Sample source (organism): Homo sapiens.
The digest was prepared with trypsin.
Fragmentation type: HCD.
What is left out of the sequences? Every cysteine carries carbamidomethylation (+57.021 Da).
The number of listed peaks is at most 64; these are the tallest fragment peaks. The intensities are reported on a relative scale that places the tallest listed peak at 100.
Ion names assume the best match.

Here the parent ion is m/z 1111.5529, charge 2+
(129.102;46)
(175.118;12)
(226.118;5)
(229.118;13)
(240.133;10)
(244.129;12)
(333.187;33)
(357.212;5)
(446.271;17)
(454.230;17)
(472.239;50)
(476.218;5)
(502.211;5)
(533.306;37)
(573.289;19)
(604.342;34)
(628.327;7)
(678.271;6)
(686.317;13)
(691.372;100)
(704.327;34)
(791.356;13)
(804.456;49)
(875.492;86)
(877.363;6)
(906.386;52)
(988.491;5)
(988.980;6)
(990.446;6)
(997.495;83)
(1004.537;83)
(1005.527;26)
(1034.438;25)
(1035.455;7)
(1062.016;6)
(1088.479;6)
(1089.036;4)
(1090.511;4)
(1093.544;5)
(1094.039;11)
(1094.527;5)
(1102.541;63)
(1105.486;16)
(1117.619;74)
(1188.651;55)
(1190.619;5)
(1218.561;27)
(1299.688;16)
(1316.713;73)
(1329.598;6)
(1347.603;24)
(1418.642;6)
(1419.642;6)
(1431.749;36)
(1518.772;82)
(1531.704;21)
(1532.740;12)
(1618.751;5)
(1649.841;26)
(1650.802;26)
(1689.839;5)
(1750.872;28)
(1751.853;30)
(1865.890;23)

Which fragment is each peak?
mz,ion
175.118,y1
333.187,y3
446.271,y4
533.306,y5
604.342,y6
691.372,y7
804.456,y8
875.492,y9
1004.537,y10
1117.619,y11
1188.651,y12
1316.713,y13
1431.749,y14
1518.772,y15
1750.872,y17
1865.890,y18
997.495,y19(2+)
1062.016,y20(2+)
229.118,b2
357.212,b3
472.239,b4
573.289,b5
704.327,b6
791.356,b7
906.386,b8
1034.438,b9
1105.486,b10
1218.561,b11
1347.603,b12
1418.642,b13
1618.751,b15
1299.688,y13-NH3
988.491,y19-H2O(2+)
988.980,y19-NH3(2+)
454.230,b4-H2O
686.317,b6-H2O
1329.598,b12-H2O
1102.541,precursor-H2O(2+)
244.129,internal-KD
476.218,internal-KDTM
1419.642,b13 isotope

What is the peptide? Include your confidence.
VEKDTMSDQALEALSASLGTR
Probability: 99%
Not ruled out: none found

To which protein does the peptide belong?
Calpastatin (CAST, P20810), residues 281 to 301.

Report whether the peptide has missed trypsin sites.
Missed after K3; count 1.